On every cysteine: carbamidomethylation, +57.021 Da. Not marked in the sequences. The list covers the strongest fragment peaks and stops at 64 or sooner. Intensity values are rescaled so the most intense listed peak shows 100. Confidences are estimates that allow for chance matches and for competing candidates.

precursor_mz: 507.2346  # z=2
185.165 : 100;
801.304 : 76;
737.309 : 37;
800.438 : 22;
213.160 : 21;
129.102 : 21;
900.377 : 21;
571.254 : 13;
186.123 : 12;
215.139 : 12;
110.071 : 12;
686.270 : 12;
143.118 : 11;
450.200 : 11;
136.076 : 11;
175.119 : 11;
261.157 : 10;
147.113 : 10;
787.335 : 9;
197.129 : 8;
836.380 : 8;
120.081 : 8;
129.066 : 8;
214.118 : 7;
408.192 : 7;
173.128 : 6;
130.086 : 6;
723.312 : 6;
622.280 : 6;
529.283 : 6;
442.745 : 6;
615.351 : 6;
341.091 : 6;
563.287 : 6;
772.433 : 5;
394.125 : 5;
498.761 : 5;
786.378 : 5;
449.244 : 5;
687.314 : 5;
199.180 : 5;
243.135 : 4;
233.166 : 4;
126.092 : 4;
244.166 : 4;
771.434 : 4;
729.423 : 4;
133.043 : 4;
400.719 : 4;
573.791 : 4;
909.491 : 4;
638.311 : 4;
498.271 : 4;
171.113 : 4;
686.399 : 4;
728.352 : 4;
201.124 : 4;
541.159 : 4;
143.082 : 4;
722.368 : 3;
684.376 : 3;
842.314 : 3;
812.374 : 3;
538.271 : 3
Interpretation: LVDDYM[+15.9949]NK, probability 99%
Molecular formula: C43H68N10O16S
Calculated monoisotopic mass: 1012.4535 Da
Intensity explained: 54%
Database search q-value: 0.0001
Order taken from the database: none
Fragment assignments:
147.11 y(1)
261.16 y(2)
408.19 y(3)
571.25 y(4)
801.30 y(6)
900.38 y(7)
213.16 b(2)
129.10 y(1)-H2O
130.09 y(1)-NH3
622.28 y(5)-CH4SO
737.31 y(6)-CH4SO
836.38 y(7)-CH4SO
185.17 a(2)
394.13 internal-DDY
541.16 internal-DDYM[+15.9949]
136.08 immonium Y

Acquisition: Species of origin: Scophthalmus maximus. The sample: material: liver lipid droplets; time: 48 hours post-injection; treatment: PBS injection (control). Digestion of the proteins employed trypsin. Data were collected with HCD fragmentation on Q Exactive HF.